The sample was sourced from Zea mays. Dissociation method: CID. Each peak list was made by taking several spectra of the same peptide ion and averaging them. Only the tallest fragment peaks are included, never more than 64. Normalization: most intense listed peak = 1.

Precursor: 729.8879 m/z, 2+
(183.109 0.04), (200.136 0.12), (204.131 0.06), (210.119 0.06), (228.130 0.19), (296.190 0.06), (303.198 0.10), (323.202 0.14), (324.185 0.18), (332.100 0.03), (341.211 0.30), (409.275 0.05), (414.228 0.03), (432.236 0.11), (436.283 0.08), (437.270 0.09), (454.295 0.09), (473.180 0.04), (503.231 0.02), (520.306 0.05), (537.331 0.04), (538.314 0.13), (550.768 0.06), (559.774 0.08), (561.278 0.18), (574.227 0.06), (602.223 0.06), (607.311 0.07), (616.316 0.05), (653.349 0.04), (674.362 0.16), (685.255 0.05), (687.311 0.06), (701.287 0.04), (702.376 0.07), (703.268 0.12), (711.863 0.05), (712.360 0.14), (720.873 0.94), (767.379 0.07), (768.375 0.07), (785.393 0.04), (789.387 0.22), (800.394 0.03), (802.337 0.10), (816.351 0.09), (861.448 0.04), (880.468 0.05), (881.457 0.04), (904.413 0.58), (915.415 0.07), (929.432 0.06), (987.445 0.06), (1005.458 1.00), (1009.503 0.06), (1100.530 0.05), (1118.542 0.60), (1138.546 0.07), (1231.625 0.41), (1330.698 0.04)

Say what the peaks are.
[(200.136, "a(2)"), (204.131, "y(2)"), (210.119, "b(2)-18"), (228.130, "b(2)"), (303.198, "y(3)"), (323.202, "b(3)-18"), (324.185, "b(3)-17"), (332.100, "internal TDD"), (341.211, "b(3)"), (414.228, "y(4)-18"), (432.236, "y(4)"), (436.283, "b(4)-18"), (437.270, "b(4)-17"), (454.295, "b(4)"), (473.180, "internal DDIE"), (503.231, "y(9)(2+)"), (537.331, "b(5)-18"), (538.314, "b(5)-17"), (550.768, "y(10)-18(2+)"), (559.774, "y(10)(2+)"), (561.278, "y(5)"), (607.311, "y(11)-18(2+)"), (616.316, "y(11)(2+)"), (674.362, "y(6)"), (720.873, "p-18(2+)"), (767.379, "b(7)-18"), (785.393, "b(7)"), (789.387, "y(7)"), (880.468, "b(8)-18"), (881.457, "b(8)-17"), (904.413, "y(8)"), (987.445, "y(9)-18"), (1005.458, "y(9)"), (1009.503, "b(9)-18"), (1100.530, "y(10)-18"), (1118.542, "y(10)"), (1138.546, "b(10)-18"), (1231.625, "y(11)"), (1330.698, "y(12)")]

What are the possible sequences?
QVILTDDIEEVGK
Conf.: 99%
Runners-up: -

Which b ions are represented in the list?
b2, b3, b4 and b7.